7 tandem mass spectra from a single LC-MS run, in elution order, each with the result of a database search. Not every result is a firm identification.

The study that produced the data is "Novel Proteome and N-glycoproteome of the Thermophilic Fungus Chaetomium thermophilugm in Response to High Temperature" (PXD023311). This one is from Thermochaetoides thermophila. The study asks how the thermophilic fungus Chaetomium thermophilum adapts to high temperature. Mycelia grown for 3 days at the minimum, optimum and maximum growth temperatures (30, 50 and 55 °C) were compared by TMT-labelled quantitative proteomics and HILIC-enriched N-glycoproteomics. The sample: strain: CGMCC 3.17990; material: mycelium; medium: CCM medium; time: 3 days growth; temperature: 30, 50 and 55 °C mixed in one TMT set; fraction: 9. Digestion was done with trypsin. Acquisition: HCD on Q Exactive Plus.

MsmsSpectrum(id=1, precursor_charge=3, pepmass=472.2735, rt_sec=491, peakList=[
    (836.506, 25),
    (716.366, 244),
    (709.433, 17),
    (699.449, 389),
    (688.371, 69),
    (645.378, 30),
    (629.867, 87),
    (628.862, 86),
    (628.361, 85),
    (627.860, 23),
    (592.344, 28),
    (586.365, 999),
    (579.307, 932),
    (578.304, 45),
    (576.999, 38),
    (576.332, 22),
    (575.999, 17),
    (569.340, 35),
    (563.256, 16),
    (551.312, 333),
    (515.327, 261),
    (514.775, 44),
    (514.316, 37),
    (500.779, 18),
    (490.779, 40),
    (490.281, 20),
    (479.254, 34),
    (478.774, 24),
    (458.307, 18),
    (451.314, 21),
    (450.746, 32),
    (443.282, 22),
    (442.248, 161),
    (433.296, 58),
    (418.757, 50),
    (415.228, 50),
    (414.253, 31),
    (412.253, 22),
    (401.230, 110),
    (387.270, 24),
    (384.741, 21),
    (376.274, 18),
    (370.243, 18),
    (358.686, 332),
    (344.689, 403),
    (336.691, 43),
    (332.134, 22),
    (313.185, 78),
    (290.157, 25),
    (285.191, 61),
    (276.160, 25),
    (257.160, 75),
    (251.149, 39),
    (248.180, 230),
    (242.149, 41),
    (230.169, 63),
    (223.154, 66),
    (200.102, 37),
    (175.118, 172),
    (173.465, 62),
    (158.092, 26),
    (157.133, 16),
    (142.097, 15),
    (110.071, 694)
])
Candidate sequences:
  (tmt)-Q(-nh3)THHIAGAIVR [moderate, 70%]
  other [very low, 30%]
Annotated peaks:
H immonium: 110.07
y1-NH3+: 158.09
y1+: 175.12
internal-AGA: 200.10
internal-HI-CO: 223.15
whole tag: 230.17
internal-IAG: 242.15
internal-HI: 251.15
y2-NH3+: 257.16
b3++: 290.16
internal-IAGA: 313.19
b4++: 358.69
y3-NH3+: 370.24
y3+: 387.27
a2+: 414.25
b5++: 415.23
y8++: 418.76
b2+: 442.25
b6++: 450.75
y4+: 458.31
y9-NH3++: 478.77
b7++: 479.25
b8++: 514.78
y5+: 515.33
a3+: 551.31
y6-NH3+: 569.34
b3+: 579.31
y6+: 586.37
a4+: 688.37
y7+: 699.45
b4+: 716.37
y8+: 836.51

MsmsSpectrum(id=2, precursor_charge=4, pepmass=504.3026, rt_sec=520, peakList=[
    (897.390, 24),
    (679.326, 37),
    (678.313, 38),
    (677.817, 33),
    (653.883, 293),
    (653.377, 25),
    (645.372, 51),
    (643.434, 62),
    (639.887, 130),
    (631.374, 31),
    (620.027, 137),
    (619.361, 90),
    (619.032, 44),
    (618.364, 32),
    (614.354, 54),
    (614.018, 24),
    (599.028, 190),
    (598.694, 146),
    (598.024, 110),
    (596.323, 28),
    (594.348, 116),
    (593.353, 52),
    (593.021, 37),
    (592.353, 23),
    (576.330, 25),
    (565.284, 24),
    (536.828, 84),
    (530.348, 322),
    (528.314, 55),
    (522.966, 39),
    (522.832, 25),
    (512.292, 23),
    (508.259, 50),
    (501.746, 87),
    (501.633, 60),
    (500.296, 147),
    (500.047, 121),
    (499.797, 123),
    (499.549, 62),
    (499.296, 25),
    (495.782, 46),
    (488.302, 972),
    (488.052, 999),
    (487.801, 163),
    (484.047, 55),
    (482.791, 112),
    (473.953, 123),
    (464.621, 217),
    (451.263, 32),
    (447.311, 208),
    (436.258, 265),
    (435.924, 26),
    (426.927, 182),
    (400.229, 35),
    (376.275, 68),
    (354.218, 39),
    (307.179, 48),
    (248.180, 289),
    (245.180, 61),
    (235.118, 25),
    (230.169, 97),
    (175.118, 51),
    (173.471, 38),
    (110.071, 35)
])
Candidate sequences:
  (tmt)-REEAK(tmt)PHIM(ox)AK(tmt) via the M+1 peak [very high, 99%]
Modifications: a TMT 6/10/11-plex tag on the N-terminus, a TMT 6/10/11-plex tag on K5, oxidation on M9 and a TMT 6/10/11-plex tag on K11
Molecular formula: C80[13C]12H156N21[15N]3O23S
Annotated peaks:
H immonium: 110.07
whole tag: 230.17
y4++: 354.22
y1+: 376.28
b7+++: 436.26
y2+: 447.31
b8+++: 473.95
p-CH4SO++++: 488.05
p-CH4SO++++ isotope: 488.30
p-H2O++++: 499.55
p-NH3++++: 499.80
p-NH3++++ isotope: 500.05
y9+++: 500.30
b9+++: 522.97
b5-NH3++: 528.31
y3-CH4SO+: 530.35
b5++: 536.83
y3+: 594.35
y4-CH4SO+: 643.43
b7-NH3++: 645.37
b7++: 653.88

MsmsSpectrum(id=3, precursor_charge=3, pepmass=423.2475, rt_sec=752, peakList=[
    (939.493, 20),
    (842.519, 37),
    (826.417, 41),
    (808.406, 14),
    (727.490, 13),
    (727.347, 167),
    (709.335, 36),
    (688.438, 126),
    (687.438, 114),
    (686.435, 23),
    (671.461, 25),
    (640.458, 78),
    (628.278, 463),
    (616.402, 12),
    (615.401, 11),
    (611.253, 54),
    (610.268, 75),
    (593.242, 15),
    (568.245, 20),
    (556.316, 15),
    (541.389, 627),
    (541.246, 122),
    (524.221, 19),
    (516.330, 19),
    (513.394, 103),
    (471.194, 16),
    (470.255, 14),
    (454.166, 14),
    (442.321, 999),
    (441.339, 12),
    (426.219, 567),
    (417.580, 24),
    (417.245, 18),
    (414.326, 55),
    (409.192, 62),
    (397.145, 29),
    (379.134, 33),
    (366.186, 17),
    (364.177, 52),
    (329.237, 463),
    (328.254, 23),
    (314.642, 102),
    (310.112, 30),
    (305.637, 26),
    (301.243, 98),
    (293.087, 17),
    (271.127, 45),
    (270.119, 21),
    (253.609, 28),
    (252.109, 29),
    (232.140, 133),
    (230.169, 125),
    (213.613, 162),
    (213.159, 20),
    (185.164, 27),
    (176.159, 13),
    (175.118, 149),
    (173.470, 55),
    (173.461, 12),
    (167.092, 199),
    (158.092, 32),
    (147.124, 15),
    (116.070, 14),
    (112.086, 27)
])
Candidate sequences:
  (tmt)-VLVVSDH(cam)GR [high, 90%]
Modifications: a TMT 6/10/11-plex tag on the N-terminus and carbamidomethylation on H7
Molecular formula: C52[13C]4H95N16[15N]O16
Annotated peaks:
R-NH3 immonium: 112.09
y1-NH3+: 158.09
y1+: 175.12
internal-LV-CO: 185.16
internal-LV: 213.16
y3++: 213.61
whole tag: 230.17
y2+: 232.14
internal-H(cam)G: 252.11
y4++: 271.13
a1+: 301.24
y5-H2O++: 305.64
internal-DH(cam): 310.11
y5++: 314.64
b1+: 329.24
y6++: 364.18
internal-SDH(cam)-H2O: 379.13
internal-SDH(cam): 397.15
y3-NH3+: 409.19
a2+: 414.33
p-H2O+++: 417.25
p-H2O+++ isotope: 417.58
y3+: 426.22
b2+: 442.32
internal-SDH(cam)G: 454.17
y8++: 470.26
a3+: 513.39
y4-NH3+: 524.22
y4+: 541.25
b3+: 541.39
y5-H2O+: 610.27
y5-NH3+: 611.25
y5+: 628.28
b4+: 640.46
y6-H2O+: 709.34
y6+: 727.35
b5+: 727.49
y7-H2O+: 808.41
y7+: 826.42
b6+: 842.52
y8+: 939.49

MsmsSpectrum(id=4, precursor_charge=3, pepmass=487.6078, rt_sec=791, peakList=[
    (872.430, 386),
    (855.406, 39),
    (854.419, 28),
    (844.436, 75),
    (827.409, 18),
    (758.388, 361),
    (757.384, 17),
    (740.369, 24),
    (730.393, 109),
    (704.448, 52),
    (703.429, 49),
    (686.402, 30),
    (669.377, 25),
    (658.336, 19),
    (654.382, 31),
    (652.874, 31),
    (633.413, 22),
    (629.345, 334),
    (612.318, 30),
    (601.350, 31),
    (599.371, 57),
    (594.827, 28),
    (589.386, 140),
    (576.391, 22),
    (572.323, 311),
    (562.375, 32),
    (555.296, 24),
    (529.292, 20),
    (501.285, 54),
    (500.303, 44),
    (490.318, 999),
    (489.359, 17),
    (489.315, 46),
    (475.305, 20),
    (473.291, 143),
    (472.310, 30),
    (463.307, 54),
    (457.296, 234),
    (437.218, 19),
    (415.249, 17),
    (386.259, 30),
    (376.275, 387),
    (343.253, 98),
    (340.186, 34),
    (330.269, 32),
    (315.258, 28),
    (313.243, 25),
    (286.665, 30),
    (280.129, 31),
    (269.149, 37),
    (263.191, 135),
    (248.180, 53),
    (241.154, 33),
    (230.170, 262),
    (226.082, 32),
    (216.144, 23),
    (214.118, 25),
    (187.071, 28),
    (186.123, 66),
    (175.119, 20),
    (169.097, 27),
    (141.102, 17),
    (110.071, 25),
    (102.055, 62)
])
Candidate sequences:
  (tmt)-LNN(deam)GENVNK(tmt) [very high, 99%]
Modifications: a TMT 6/10/11-plex tag on the N-terminus, deamidation on N3 and a TMT 6/10/11-plex tag on K9
Molecular formula: C56[13C]8H107N15[15N]2O21
Annotated peaks:
E immonium: 102.06
internal-NV-CO: 186.12
internal-GE: 187.07
internal-NV: 214.12
whole tag: 230.17
a1+: 315.26
b1+: 343.25
y1+: 376.28
b2+: 457.30
y2-H2O+: 472.31
y2-NH3+: 473.29
y2+: 490.32
b3-NH3+: 555.30
b3+: 572.32
y3+: 589.39
a4+: 601.35
b4-NH3+: 612.32
b4+: 629.35
y4-NH3+: 686.40
y4+: 703.43
a5+: 730.39
b5-H2O+: 740.37
b5+: 758.39
a6+: 844.44
b6-H2O+: 854.42
b6-NH3+: 855.41
b6+: 872.43

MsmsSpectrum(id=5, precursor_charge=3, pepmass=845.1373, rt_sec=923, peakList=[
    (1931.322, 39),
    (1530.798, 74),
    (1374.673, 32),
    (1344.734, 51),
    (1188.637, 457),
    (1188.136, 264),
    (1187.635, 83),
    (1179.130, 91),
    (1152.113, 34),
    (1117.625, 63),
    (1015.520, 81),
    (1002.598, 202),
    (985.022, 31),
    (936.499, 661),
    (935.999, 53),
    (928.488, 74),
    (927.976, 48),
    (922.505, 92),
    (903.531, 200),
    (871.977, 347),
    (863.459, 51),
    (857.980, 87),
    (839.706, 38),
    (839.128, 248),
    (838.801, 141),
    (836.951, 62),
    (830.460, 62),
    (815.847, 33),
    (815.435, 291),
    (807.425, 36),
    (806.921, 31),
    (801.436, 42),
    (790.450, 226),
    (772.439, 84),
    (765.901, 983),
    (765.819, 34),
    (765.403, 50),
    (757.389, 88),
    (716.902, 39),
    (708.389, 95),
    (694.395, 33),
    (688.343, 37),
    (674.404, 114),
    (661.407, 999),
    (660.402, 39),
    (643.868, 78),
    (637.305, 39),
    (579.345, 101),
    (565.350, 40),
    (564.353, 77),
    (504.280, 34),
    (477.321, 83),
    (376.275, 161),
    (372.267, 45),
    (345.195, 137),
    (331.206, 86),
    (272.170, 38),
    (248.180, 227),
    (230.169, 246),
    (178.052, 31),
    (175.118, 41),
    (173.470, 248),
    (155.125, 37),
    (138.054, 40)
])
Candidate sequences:
  (tmt)-RK(tmt)PGMEEEDVLEPSTK(tmt) via the M+1 peak [very high, 99%]
Modifications: a TMT 6/10/11-plex tag on the N-terminus, a TMT 6/10/11-plex tag on K2 and a TMT 6/10/11-plex tag on K16
Molecular formula: C101[13C]12H189N24[15N]3O35S
Annotated peaks:
whole tag: 230.17
y4++: 331.21
b2++: 372.27
y1+: 376.28
y2+: 477.32
y3+: 564.35
b6++: 579.35
b7++: 643.87
y4+: 661.41
b8++: 708.39
b9-NH3++: 757.39
b9++: 765.90
y5-H2O+: 772.44
y5+: 790.45
b10-NH3++: 806.92
b10-NH3++ isotope: 807.43
b10++: 815.44
p-H2O+++: 838.80
p-NH3+++: 839.13
b11-NH3++: 863.46
b11++: 871.98
y6+: 903.53
b12-NH3++: 927.98
b12++: 936.50
b13++: 985.02
y7+: 1002.60
y8+: 1117.63
b9+: 1530.80

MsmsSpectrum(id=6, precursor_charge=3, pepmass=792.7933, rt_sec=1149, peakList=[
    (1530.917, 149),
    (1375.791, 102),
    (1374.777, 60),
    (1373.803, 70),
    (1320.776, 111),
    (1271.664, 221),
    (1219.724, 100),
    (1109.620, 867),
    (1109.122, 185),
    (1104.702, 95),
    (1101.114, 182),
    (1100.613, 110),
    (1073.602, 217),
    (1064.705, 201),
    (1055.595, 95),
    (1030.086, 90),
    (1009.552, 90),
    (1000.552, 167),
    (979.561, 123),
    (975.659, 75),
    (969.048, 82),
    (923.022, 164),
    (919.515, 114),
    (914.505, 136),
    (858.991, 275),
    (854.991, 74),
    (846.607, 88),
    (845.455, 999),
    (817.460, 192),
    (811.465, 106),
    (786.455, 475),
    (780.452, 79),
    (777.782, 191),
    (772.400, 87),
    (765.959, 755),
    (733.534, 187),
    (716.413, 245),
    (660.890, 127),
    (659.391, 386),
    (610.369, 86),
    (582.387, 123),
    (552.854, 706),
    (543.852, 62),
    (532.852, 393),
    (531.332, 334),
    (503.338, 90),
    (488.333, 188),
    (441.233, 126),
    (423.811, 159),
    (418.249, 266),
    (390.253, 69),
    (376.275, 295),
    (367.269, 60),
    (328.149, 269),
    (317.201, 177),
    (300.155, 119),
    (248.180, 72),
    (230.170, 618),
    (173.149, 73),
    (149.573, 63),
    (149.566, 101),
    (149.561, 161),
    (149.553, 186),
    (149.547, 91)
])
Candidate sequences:
  (tmt)-STIQGEPLTDEELK(tmt)K(tmt) via the M+1 peak [very high, 99%]
Modifications: a TMT 6/10/11-plex tag on the N-terminus, a TMT 6/10/11-plex tag on K14 and a TMT 6/10/11-plex tag on K15
Molecular formula: C96[13C]12H182N21[15N]3O34
Annotated peaks:
whole tag: 230.17
b1+: 317.20
y2++: 367.27
y1+: 376.28
a2+: 390.25
b2+: 418.25
y3++: 423.81
internal-EPLT: 441.23
y4++: 488.33
a3+: 503.34
b3+: 531.33
y5-H2O++: 543.85
y5++: 552.85
y6++: 610.37
b4+: 659.39
y7++: 660.89
b5+: 716.41
y2+: 733.53
y9++: 765.96
p-H2O+++: 786.46
a6+: 817.46
b6+: 845.46
y11++: 858.99
y12-NH3++: 914.51
y12++: 923.02
y4+: 975.66
y13++: 979.56
b14++: 1000.55
y14++: 1030.09
b8+: 1055.60
y5+: 1104.70
y6+: 1219.72
b10+: 1271.66
y7+: 1320.78
y9+: 1530.92

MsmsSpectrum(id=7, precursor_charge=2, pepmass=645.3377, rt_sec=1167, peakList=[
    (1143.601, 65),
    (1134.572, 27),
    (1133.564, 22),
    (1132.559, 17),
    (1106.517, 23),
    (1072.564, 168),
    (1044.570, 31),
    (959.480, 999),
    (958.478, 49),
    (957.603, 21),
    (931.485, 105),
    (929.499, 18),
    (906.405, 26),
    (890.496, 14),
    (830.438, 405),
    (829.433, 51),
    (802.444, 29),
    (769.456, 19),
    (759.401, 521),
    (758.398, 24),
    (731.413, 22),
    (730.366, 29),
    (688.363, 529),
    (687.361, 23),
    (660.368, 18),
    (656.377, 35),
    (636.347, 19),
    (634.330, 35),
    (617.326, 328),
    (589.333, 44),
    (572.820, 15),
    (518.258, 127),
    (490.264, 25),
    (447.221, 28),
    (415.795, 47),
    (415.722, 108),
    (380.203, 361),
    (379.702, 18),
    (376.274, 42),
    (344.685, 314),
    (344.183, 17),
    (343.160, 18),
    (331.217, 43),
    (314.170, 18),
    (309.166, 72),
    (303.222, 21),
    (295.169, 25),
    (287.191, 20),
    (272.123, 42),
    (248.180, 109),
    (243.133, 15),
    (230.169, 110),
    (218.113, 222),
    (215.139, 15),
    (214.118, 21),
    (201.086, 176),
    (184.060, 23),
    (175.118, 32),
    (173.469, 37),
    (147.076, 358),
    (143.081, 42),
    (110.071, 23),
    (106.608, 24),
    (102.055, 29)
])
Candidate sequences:
  (tmt)-GC(cam)AVAAAELAQ [very high, 99%]
Modifications: a TMT 6/10/11-plex tag on the N-terminus and carbamidomethylation on C2
Molecular formula: C51[13C]4H93N14[15N]O18S
Annotated peaks:
E immonium: 102.06
internal-AA: 143.08
y1+: 147.08
y2-NH3+: 201.09
internal-AAA: 214.12
internal-EL-CO: 215.14
y2+: 218.11
whole tag: 230.17
internal-EL: 243.13
internal-AAE: 272.12
b1+: 287.19
y3-NH3+: 314.17
internal-AAAE: 343.16
b2+: 447.22
a3+: 490.26
b3+: 518.26
a4+: 589.33
b4+: 617.33
a5+: 660.37
b5+: 688.36
b6+: 759.40
a7+: 802.44
b7+: 830.44
a8+: 931.49
b8+: 959.48
a9+: 1044.57
b9+: 1072.56
b10+: 1143.60